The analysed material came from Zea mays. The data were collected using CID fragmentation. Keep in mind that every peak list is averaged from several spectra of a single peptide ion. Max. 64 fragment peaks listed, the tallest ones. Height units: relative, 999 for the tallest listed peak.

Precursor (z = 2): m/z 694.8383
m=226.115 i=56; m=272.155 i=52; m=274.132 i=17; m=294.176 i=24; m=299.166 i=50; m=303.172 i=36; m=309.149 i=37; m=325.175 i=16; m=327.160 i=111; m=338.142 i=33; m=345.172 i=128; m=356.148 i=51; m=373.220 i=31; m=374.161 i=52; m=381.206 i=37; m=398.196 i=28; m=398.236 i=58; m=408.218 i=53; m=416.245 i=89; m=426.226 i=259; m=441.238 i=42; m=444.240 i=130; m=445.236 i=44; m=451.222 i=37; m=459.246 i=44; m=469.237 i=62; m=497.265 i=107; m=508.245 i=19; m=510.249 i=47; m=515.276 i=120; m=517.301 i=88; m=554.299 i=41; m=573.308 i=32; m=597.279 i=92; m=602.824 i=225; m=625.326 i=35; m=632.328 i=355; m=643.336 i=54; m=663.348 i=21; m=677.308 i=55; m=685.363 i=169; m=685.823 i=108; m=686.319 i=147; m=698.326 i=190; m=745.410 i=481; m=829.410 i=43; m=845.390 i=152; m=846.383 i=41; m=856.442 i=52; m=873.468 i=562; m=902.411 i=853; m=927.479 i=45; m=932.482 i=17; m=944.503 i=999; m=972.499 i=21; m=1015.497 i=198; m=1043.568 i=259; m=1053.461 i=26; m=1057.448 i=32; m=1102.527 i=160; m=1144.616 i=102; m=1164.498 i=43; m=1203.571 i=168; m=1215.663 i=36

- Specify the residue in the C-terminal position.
  Residue: lysine (K).

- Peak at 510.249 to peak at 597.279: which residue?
  The interval measures 87.030 and matches serine (S), residue mass 87.032.

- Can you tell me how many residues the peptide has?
  Its length is 13 residues.

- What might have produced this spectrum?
  GQTSIGFTSESFK
Reliability: very high

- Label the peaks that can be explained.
  m/z 294.176: y2
m/z 356.148: b4-H2O
m/z 374.161: b4
m/z 381.206: y3
m/z 469.237: b5-H2O
m/z 508.245: y9^2+
m/z 510.249: y4
m/z 597.279: y5
m/z 685.823: precursor-H2O^2+
m/z 686.319: precursor-NH3^2+
m/z 698.326: y6
m/z 845.390: y7
m/z 846.383: y7 isotope
m/z 902.411: y8
m/z 1015.497: y9
m/z 1102.527: y10
m/z 1203.571: y11